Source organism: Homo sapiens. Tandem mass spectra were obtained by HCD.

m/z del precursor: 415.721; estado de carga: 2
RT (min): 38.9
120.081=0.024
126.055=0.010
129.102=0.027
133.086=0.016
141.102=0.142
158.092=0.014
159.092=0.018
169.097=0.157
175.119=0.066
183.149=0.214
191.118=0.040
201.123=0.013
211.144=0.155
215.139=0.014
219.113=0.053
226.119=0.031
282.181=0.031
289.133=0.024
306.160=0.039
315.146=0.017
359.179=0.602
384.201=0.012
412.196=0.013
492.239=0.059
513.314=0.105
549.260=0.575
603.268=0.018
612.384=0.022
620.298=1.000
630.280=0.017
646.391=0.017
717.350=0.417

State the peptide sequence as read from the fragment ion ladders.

With a charge of 2+, the precursor at m/z 415.721 amounts to 829.427 Da as a neutral molecule.

Here is the y series, read from the C-terminus and starting from water plus a proton (19.018):
y1 175.119: +156.101 = R
y2 306.160: +131.041 = M
y3 492.239: +186.079 = W
y4 549.260: +57.021 = G
y5 620.298: +71.038 = A
y6 717.350: +97.052 = P
From the final y ion to the full peptide (MH+): 113.08 = L/I

b ladder as read from the N-terminus, with a proton (1.007) as the base:
b2 211.144: +210.137 = a gap consistent with L/I + P
b3 282.181: +71.037 = A

Record: peptide LPAGWMR, matched; mass 829.427 Da, calculated. Telling L from I takes more than these masses.

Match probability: 0.99
Peak labels: 141.10 (internal PA-CO) | 158.09 (y1-NH3) | 159.09 (immonium W) | 169.10 (internal PA) | 175.12 (y1) | 183.15 (a2) | 211.14 (b2) | 226.12 (internal PAG) | 282.18 (b3) | 289.13 (y2-NH3) | 306.16 (y2) | 315.15 (internal AGW) | 359.18 (y6++) | 412.20 (internal PAGW) | 492.24 (y3) | 549.26 (y4) | 603.27 (y5-NH3) | 620.30 (y5) | 717.35 (y6)